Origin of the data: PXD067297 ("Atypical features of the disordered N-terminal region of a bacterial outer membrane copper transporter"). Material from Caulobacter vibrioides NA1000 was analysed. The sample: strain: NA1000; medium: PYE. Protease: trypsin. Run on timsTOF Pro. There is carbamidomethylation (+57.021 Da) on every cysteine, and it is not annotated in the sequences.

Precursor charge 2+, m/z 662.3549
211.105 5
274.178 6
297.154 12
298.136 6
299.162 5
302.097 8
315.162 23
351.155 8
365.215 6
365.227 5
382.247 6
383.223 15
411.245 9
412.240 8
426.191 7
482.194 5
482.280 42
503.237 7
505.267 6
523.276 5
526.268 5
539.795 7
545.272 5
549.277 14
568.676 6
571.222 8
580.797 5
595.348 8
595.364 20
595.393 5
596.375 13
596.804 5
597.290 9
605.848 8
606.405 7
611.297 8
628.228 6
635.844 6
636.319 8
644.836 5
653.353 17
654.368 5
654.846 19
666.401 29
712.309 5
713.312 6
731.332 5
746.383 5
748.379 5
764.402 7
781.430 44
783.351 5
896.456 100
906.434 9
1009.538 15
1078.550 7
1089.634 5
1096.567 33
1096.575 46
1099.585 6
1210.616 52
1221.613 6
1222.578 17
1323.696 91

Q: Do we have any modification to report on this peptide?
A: No, nothing to report.

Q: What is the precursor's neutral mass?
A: (m/z − 1.00728) × 2 = 1322.695 Da.

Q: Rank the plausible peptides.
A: INSLDDALAHVR (confidence 99%)

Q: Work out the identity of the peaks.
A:
- 211.105: b2-NH3
- 297.154: b3-H2O
- 298.136: b3-NH3
- 302.097: internal DDA
- 315.162: b3
- 411.245: y3
- 482.280: y4
- 505.267: y9^2+
- 595.364: y5
- 596.804: y11-H2O^2+
- 597.290: y11-NH3^2+
- 653.353: precursor-H2O^2+
- 666.401: y6
- 712.309: b7-NH3
- 764.402: y7-NH3
- 781.430: y7
- 896.456: y8
- 1009.538: y9
- 1078.550: y10-H2O
- 1096.575: y10
- 1210.616: y11
- 1323.696: precursor